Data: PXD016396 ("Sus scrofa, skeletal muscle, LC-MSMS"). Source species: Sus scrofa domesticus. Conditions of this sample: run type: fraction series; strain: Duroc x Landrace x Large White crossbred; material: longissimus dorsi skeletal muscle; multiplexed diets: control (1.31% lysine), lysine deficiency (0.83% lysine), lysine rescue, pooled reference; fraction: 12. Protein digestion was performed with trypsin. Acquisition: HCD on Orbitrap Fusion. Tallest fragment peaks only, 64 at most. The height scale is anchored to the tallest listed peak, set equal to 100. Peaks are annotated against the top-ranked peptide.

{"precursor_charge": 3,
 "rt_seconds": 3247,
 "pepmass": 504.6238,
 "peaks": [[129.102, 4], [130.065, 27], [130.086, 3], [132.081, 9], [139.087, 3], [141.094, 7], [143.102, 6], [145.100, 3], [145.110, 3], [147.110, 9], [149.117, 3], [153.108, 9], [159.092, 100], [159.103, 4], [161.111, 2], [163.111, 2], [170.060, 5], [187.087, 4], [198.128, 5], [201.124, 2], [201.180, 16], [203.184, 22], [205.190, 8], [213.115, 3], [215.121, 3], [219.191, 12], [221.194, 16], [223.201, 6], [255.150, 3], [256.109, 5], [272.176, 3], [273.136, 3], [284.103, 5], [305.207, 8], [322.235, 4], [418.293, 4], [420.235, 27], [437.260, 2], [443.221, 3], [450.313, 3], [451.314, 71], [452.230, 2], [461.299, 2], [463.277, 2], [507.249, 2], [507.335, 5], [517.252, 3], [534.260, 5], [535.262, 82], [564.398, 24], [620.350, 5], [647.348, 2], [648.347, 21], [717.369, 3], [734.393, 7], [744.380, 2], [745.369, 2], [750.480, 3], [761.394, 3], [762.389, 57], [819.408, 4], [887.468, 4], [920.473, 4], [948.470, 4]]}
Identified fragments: [(451.314, "y1 +K(+304.21)"), (564.398, "y2 +L"), (750.480, "y3 +W"), (420.235, "b1 +(+304.21)-D"), (535.262, "b2 +D"), (648.347, "b3 +L"), (762.389, "b4 +N"), (948.470, "b5 +W"), (517.252, "b2-H2O"), (744.380, "b4-H2O"), (745.369, "b4-NH3"), (620.350, "a3"), (734.393, "a4"), (920.473, "a5"), (159.092, "imm(W)")]
Putative peptide: (+304.21)-DDLNWLK(+304.21) 99%
Bonds covered: 6 of 6
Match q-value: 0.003
Measured neutral mass: 1510.850 Da